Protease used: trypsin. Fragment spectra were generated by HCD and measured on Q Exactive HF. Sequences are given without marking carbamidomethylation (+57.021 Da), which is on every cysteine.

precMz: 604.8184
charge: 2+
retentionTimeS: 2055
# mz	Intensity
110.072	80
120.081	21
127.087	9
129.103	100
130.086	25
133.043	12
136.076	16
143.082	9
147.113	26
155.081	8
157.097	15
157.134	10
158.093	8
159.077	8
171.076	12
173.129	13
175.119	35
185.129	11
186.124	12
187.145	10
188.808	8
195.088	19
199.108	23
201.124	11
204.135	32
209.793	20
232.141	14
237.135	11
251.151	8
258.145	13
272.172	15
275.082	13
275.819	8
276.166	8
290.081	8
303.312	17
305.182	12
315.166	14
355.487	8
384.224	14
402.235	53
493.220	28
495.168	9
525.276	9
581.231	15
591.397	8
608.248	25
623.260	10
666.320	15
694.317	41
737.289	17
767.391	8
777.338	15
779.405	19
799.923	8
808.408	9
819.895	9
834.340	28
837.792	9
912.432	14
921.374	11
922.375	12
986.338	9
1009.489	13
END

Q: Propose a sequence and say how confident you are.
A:
* HGEEQLIPTGK - 99%

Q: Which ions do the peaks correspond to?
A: {"147.113": "y1", "204.135": "y2", "305.182": "y3", "402.235": "y4", "195.088": "b2", "581.231": "b5", "694.317": "b6", "129.103": "y1-H2O", "130.086": "y1-NH3", "186.124": "y2-H2O", "384.224": "y4-H2O", "666.320": "a6", "110.072": "imm H"}
Probably co-isolated: KNCGYPGISPEDCASR [z=3] - y1 175.119, y4 493.220, y5 608.248, b5 623.260, y6 737.289, b7 777.338, y7 834.340, y8 921.374